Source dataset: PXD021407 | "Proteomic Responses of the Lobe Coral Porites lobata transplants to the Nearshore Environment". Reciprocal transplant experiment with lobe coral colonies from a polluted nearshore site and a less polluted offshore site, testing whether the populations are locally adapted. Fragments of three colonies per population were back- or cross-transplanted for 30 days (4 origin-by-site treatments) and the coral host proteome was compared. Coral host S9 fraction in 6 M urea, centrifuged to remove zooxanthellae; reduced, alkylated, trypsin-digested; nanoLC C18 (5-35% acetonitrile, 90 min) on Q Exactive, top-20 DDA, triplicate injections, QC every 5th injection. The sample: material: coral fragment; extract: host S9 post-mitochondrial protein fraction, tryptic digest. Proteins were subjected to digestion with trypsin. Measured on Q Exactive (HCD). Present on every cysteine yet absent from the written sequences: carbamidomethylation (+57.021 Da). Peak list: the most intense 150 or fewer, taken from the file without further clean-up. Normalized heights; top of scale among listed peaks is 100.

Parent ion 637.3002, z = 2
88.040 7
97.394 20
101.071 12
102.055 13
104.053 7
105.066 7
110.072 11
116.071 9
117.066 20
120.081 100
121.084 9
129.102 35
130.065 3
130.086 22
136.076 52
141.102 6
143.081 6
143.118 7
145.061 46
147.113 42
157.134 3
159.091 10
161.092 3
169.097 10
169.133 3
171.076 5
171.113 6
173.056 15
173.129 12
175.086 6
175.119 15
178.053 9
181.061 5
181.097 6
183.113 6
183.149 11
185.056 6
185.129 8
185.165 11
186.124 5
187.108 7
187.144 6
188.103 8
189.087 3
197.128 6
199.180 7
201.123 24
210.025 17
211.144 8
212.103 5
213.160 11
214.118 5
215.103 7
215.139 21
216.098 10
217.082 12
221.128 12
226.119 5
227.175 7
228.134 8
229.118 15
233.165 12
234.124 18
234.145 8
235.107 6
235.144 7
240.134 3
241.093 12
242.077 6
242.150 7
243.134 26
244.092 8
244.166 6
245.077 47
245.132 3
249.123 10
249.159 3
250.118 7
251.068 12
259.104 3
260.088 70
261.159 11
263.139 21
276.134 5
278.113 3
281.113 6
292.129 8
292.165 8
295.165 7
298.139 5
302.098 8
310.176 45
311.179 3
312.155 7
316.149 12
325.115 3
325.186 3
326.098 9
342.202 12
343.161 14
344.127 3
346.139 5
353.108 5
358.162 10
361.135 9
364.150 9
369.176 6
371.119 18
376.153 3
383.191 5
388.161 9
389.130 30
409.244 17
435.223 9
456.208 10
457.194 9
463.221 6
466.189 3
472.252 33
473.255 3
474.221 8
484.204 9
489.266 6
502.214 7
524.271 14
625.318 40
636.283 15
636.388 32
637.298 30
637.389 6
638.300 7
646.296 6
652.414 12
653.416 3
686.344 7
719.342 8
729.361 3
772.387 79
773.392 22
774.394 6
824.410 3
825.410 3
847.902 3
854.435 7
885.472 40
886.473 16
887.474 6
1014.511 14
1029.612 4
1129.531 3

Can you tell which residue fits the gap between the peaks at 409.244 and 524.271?
Peak-to-peak difference 115.027; matches aspartate (D), residue mass 115.027.

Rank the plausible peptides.
SGDELFTDVYK (prob. 99%)

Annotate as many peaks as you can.
immonium D (88.040), immonium E (102.055), a2 (117.066), immonium F (120.081), immonium F iso1 (121.084), y1-H2O (129.102), y1-NH3 (130.086), immonium Y (136.076), b2 (145.061), y1 (147.113), internal-GD (173.056), internal-DV-CO (187.108), internal-TD-CO (189.087), internal-DV (215.103), internal-EL-CO (215.139), internal-TD (217.082), internal-FT-CO (221.128), internal-LF-CO (233.165), internal-VY-CO (235.144), b3-H2O (242.077), internal-EL (243.134), internal-DE (245.077), internal-FT (249.123), b3 (260.088), internal-LF (261.159), internal-VY (263.139), y2-H2O (292.165), internal-TDV-H2O (298.139), internal-GDE (302.098), y2 (310.176), y2 iso1 (311.179), internal-TDV (316.149), internal-FTD-H2O (346.139), internal-DEL (358.162), a4 (361.135), internal-FTD (364.150), b4-H2O (371.119), b4 (389.130), y3 (409.244), internal-FTDV (463.221), a5 (474.221), b5-H2O (484.204), b5 (502.214), y4 (524.271), y5 (625.318), parent++ (637.298), y6 (772.387), y6 iso1 (773.392), y6 iso2 (774.394), y7 (885.472), y7 iso1 (886.473), y7 iso2 (887.474), y8 (1014.511), y9 (1129.531)

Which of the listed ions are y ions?
y1, y2, y3, y4, y5, y6, y7, y8 and y9.

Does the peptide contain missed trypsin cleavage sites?
No, none.

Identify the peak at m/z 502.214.
m/z 502.214 is assigned as b5, that is, the first 5 residues (SGDEL), charge 1+.